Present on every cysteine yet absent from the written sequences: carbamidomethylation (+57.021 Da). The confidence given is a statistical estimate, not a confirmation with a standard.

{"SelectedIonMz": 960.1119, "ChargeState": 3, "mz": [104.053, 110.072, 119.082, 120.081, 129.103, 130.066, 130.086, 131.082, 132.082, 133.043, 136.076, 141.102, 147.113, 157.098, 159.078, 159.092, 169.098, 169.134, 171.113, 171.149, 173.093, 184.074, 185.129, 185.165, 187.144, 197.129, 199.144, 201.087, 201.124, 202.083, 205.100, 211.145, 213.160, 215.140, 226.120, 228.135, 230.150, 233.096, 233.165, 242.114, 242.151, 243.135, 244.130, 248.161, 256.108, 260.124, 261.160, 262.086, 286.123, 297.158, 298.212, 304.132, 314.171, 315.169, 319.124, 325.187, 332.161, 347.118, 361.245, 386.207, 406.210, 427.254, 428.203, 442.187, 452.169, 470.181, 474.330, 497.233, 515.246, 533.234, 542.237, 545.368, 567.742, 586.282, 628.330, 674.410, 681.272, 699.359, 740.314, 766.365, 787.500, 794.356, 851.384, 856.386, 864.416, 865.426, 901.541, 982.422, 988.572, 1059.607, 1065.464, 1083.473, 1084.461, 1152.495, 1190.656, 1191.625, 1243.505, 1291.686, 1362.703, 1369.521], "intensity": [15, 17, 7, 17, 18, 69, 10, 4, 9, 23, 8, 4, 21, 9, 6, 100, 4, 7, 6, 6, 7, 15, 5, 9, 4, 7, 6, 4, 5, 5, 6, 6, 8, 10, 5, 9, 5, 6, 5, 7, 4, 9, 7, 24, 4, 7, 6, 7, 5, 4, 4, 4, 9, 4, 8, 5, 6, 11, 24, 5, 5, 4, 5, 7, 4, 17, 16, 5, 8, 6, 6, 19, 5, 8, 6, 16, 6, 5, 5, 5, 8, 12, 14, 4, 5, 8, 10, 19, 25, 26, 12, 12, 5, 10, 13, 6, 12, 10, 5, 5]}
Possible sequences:
* ACTHPNLGMTCWSATMASNIEALLTK 99%
Mods: only the fixed ones
Calculated mass: 2877.3282 Da
Error: -5.0 ppm
Intensity explained: 70%
Cleavages seen: 19 of 25
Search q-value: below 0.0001
Source protein: ATP-dependent RNA helicase rok1 (drh-16, Q7SFC8)
Organism: Neurospora crassa
Peak labels: 104.053 immonium M, 110.072 immonium H, 129.103 y1-H2O, 130.086 y1-NH3, 131.082 internal SA-CO, 133.043 immonium C(cam), 147.113 y1, 159.078 internal SA, 159.092 immonium W, 171.113 internal LG, 173.093 internal AT, 184.074 internal SN-H2O, 185.129 internal AL, 187.144 internal LT-CO, 197.129 internal LT-H2O, 201.087 internal EA, 202.083 internal SN, 205.100 internal MT-CO, 215.140 internal LT, 228.135 internal NL, 230.150 y2-H2O, 233.096 internal MT, 242.114 internal SAT-H2O, 243.135 internal IE, 248.161 y2, 260.124 internal SAT, 262.086 internal CT, 286.123 internal ATM-H2O, 297.158 internal SNI-H2O, 298.212 internal ALL, 304.132 internal ATM, 314.171 internal IEA, 315.169 internal SNI, 319.124 internal CW-CO, 325.187 internal PNL, 347.118 internal CW, 361.245 y3, 386.207 internal ASNI, 427.254 internal IEAL, 442.187 a4, 452.169 b4-H2O, 470.181 b4, 474.330 y4, 533.234 b10-H2O++, 542.237 b10++, 545.368 y5, 674.410 y6, 681.272 b6, 766.365 a7, 787.500 y7, 794.356 b7, 851.384 b8, 901.541 y8, 982.422 b9, 988.572 y9, 1059.607 y10, 1065.464 b10-H2O, 1083.473 b10, 1190.656 y11, 1243.505 b11, 1291.686 y12

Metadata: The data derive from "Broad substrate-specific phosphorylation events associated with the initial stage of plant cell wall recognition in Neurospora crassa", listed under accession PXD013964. Derived from Neurospora crassa. Recorded for this sample: strain: FGSC 2489; genotype: wild type; medium: Vogel's salts, pre-grown on 2% sucrose; treatment: D-galacturonic acid + L-rhamnose; dose: 1 mM each; time: 2 minute. Proteins were digested with trypsin. The spectra were recorded on Q Exactive.